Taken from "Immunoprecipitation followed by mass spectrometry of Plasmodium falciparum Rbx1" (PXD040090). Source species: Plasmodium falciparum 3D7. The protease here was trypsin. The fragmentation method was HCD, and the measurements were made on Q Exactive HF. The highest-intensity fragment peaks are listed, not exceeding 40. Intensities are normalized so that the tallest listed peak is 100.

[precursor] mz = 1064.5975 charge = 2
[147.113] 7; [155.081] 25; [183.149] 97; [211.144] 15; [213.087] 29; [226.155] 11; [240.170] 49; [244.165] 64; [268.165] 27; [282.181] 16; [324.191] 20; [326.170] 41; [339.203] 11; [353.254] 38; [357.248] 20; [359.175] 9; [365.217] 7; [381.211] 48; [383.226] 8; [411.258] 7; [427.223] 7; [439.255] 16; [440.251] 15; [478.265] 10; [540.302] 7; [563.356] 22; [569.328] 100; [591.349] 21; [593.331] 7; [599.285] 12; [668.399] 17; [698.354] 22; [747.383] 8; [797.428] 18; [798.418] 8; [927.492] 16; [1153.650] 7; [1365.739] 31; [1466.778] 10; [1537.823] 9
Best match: [Gln->pyro-Glu]-QVIGPIATPDLIC[Carbamidomethyl]VVPDLPK, probability 90%
Elemental formula: C98H162N22O28S
Precursor error: +7.3 ppm
Cleavages seen: 13 of 19
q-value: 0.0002
Observed mass: 2127.180 Da
Order not fixed by the main ion series: Q1-I3, P9-D10, C13-V14, P16-D17
Assigned peaks: 569.33 = y5, 183.15 = int PI-CO, 244.17 = y2, 381.21 = b4, 326.17 = int PDL, 1365.74 = y12, 213.09 = int PD, 268.17 = int IGP, 155.08 = int GP, 563.36 = a6, 698.35 = int PDLIC[Carbamidomethyl]V, 591.35 = b6, 357.25 = y3, 324.19 = b3, 668.40 = y6, 927.49 = y8, 282.18 = int PIA, 439.26 = int PDLI, 211.14 = int PI, 599.29 = int PDLIC[Carbamidomethyl], 226.16 = y2-H2O, 339.20 = int GPIA, 1466.78 = y13, 478.27 = b5, 359.18 = int C[Carbamidomethyl]VV, 1537.82 = y14, 383.23 = int PIAT, 147.11 = y1, 1153.65 = y10